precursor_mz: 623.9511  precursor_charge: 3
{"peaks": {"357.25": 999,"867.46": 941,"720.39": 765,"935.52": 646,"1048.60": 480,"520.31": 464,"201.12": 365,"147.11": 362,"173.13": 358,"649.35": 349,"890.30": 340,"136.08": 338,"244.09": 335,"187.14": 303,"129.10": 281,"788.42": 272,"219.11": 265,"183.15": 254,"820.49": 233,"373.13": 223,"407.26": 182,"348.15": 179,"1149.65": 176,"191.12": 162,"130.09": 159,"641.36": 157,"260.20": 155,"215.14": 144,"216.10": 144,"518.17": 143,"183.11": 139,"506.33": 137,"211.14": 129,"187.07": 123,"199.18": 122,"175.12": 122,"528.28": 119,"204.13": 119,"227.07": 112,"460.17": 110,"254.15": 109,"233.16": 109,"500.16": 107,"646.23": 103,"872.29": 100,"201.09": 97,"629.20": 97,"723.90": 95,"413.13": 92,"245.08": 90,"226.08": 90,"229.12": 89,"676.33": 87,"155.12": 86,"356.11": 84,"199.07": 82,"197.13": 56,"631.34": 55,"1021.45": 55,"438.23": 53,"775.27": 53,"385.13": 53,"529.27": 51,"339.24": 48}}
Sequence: NEESGEEDIFAEYPIK
P(correct): 0.99
PTMs: none; Molecular formula: C82H120N18O32; Mass error: -0.1 ppm; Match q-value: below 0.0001; Source protein: Protein ECM21 (ECM21, P38167); Residues: 547-562; Organism: Saccharomyces cerevisiae
Peaks accounted for: y1 +K 147.11, y2 +I 260.20, y3 +P 357.25, y4 +Y 520.31, y5 +E 649.35, y6 +A 720.39, y7 +F 867.46, b2 +NE 244.09, b3 +E 373.13, b4 +S 460.17, b6 +GE 646.23, b7 +E 775.27, b8 +D 890.30, y1-H2O 129.10, y1-NH3 130.09, y3-H2O 339.24, y5-H2O 631.34, b2-H2O 226.08, b2-NH3 227.07, b3-NH3 356.11, b5-NH3 500.16, b6-NH3 629.20, b8-H2O 872.29, a2 216.10, int. PI-CO 183.15, int. GE 187.07, int. FA-CO 191.12, int. AE 201.09, int. DI-CO 201.12, int. PI 211.14, int. FA 219.11, int. DI 229.12, int. ED 245.08, int. FAE 348.15, imm Y 136.08

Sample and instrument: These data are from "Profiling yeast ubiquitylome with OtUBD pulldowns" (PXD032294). Organism: Saccharomyces cerevisiae. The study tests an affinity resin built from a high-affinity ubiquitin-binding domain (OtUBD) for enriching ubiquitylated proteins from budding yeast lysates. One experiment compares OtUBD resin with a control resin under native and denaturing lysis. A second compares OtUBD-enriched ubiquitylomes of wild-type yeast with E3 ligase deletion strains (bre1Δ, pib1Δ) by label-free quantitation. The sample: material: whole cell lysate, affinity pulldown eluate; medium: YPD; time: mid-exponential phase. Proteins were cut into peptides with trypsin. The measurements were made on Q Exactive.